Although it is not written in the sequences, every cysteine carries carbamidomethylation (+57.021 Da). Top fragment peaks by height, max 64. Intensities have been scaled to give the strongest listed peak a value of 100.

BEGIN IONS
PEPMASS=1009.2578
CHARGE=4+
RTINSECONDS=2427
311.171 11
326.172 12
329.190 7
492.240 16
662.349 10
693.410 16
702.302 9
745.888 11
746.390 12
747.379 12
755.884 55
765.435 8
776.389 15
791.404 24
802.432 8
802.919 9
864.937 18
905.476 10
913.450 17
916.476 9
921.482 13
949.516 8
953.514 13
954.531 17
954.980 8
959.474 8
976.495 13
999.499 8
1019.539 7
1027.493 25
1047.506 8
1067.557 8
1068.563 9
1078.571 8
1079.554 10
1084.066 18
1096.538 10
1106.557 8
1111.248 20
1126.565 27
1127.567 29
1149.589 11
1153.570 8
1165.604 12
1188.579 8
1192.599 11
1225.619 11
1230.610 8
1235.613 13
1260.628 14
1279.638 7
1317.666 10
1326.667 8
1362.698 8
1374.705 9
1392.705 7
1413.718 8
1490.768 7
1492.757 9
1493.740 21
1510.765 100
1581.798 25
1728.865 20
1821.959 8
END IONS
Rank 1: ISQGSDNPS[+27.9949]QFVLLHESPEVIFAPSTVVNHNGISSNGK (0.70) or ISQGS[+27.9949]DNPSQFVLLHESPEVIFAPSTVVNHNGISSNGK (0.05)
Observed mass: 4033.002 Da
Labelled peaks for the first candidate: 1510.765 [y15], 755.884 [y15^2], 1127.567 [y22^2], 1126.565 [y11], 1581.798 [y16], 1027.493 [y10], 791.404 [y16^2], 1493.740 [y15-NH3], 1728.865 [y17], 864.937 [y17^2], 1084.066 [y21^2], 913.450 [y9], 492.240 [y5], 776.389 [y8], 1260.628 [y24^2], 921.482 [y18^2], 326.172 [int. PEV], 747.379 [y15-NH3^2], 311.171 [b3-H2O], 1149.589 [y32^3], 1225.619 [y12], 662.349 [y7], 702.302 [b7], 1492.757 [y15-H2O], 1153.570 [b21^2], 1413.718 [y14], 1326.667 [y13], 1047.506 [b19^2]

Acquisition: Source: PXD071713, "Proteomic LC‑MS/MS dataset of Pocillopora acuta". organism=Pocillopora acuta. Sample conditions: material: whole larvae (pool of 10); time: stage 4 settler. enzyme=trypsin. The instrument was Q Exactive HF, and the fragmentation method was HCD.